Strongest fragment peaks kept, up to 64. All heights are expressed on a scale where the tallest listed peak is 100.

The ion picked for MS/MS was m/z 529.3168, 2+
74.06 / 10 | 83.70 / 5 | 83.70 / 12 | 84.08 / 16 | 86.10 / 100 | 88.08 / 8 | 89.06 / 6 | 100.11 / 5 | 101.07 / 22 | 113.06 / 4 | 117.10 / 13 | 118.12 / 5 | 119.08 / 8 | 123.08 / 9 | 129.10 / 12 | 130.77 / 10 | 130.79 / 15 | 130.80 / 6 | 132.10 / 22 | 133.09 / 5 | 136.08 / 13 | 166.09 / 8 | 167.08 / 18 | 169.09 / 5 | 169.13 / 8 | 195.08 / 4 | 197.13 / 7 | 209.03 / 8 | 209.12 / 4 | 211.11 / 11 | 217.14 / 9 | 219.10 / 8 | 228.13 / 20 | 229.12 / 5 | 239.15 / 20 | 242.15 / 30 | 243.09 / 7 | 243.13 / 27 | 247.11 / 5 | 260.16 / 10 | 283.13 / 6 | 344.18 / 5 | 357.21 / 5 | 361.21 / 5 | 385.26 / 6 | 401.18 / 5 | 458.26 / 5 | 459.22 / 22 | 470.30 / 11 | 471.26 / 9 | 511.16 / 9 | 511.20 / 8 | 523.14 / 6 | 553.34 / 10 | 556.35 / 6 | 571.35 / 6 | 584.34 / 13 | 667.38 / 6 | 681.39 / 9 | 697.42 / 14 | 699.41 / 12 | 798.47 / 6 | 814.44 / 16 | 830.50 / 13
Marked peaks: Imm-T = 74.06 | Imm-K-17 = 84.08 | Imm-L/I = 86.10 | Imm-Q = 101.07 | y1 = 132.10 | b2-17 = 211.11 | b2 = 228.13 | y2-18 = 242.15 | y2-17 = 243.13 | y2 = 260.16 | y3-17 = 344.18 | int KDI = 357.21 | y3 = 361.21 | int KDIL = 470.30 | b4 = 471.26 | a5 = 556.35 | b5 = 584.34 | b6 = 697.42 | b7 = 798.47 | y7 = 830.50
What it could be:
* VQKDILTQL | very high
Modified residues: none
Molecular formula: C47H84N12O15
Calculated mass: 1056.6179 Da
Error: +1.1 ppm
Matched intensity: 48%
Cleavages seen: 6 of 8
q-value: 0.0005
Protein: RecQ-like DNA helicase BLM (BLM, P54132)
Precursor neutral mass: 1056.619 Da
Residues the ladder does not order: V1-Q2, K3-D4

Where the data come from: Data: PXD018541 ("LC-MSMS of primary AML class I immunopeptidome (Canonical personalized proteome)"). This one is from Homo sapiens. Recorded for this sample: material: leukemic blasts; clinical group: acute myeloid leukemia; extract: MHC class I peptides. Digestion: none; peptides measured without protease treatment. Data were collected on Q Exactive HF.